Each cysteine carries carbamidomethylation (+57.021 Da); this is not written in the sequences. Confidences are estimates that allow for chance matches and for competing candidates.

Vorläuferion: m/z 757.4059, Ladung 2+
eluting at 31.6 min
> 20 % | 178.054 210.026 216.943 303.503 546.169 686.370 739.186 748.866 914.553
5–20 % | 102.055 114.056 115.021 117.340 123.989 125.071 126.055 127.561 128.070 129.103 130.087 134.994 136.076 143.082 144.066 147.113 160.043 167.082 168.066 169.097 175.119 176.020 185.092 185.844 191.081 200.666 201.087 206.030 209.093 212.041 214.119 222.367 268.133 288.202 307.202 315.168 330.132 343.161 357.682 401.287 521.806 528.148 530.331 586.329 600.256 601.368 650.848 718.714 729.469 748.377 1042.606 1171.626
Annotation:
175.119: y_1 +R
288.202: y_2 +L
401.287: y_3 +L
530.331: y_4 +E
601.368: y_5 +A
729.469: y_6 +K
914.553: y_8 +GQ
1042.606: y_9 +Q
521.806: y_9++
1171.626: y_10 +E
586.329: y_10++
650.848: y_11++ +E
686.370: y_12++ +A
143.082: b_2 +AA
214.119: b_3 +A
343.161: b_4 +E
600.256: b_6 +EQ
125.071: b_2-H2O
315.168: a_4
330.132: int(AEE)
102.055: imm. E
Candidate peptides:
#1 AAAEEQGQKAELLR (0.99)
Modifications: none | Formula: C63H108N20O23 | Calculated monoisotopic mass: 1512.7896 Da | Precursor error: +5.0 ppm | Intensity explained: 31% | Bonds covered: 11 of 13 | Source protein: Flotillin family protein (KB449_15910, A0ABT6TI35) | Protein positions: 229-242 | Precursor neutral mass: 1512.797 Da | Order not fixed by the main ion series: G7-Q8

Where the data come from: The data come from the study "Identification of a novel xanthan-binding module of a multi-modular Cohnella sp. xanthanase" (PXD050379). The sample comes from Cohnella sp. Experimental condition: strain: 56 VKM B-36720; genome: JAZDQE000000000; material: culture supernatant (secretome); extract: in-gel tryptic digest. Protease: trypsin. Spectra were acquired by HCD fragmentation; the instrument was Q Exactive HF.